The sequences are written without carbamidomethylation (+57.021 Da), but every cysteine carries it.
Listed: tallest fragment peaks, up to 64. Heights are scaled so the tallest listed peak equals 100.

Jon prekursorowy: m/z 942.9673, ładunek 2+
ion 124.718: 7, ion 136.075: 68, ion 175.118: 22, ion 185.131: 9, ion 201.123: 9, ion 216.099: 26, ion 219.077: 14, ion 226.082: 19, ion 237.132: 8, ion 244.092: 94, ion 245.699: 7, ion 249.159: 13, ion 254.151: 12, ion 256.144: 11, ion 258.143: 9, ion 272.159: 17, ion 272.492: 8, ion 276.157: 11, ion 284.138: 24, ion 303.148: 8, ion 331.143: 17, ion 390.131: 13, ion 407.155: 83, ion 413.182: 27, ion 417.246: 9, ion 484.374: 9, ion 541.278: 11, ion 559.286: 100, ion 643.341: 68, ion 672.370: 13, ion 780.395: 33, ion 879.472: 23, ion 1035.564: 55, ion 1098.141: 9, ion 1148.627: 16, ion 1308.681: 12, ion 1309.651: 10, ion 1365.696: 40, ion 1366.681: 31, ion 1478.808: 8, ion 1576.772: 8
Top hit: NEYIGCIGVVHPELER
Confidence in the match: 0.99
Modified residues: only the fixed ones
Formula: C82H129N23O26S
Share of listed intensity explained: 62%
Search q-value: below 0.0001
Source protein: Phenylalanine--tRNA ligase beta subunit (pheT, B4ETL1)
Protein positions: 656-671
Taxon: Proteus mirabilis
Observed mass: 1883.920 Da
Peak annotations: 136.08 = imm Y; 175.12 = y1; 216.10 = a2; 226.08 = b2-H2O; 237.13 = int. VH; 244.09 = b2; 331.14 = int. IGC; 390.13 = b3-NH3; 407.16 = b3; 417.25 = y3; 643.34 = y5; 780.40 = y6; 879.47 = y7; 1035.56 = y9; 1148.63 = y10; 1308.68 = y11; 1365.70 = y12; 1478.81 = y13

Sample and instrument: The study's record names Candida albicans and Proteus mirabilis HI4320. Recorded for this sample: strain: HI4320; medium: KBM cell culture medium; treatment: none (unconditioned medium); time: 5 h. Proteolysis: trypsin. What were the spectra measured on? Q Exactive HF.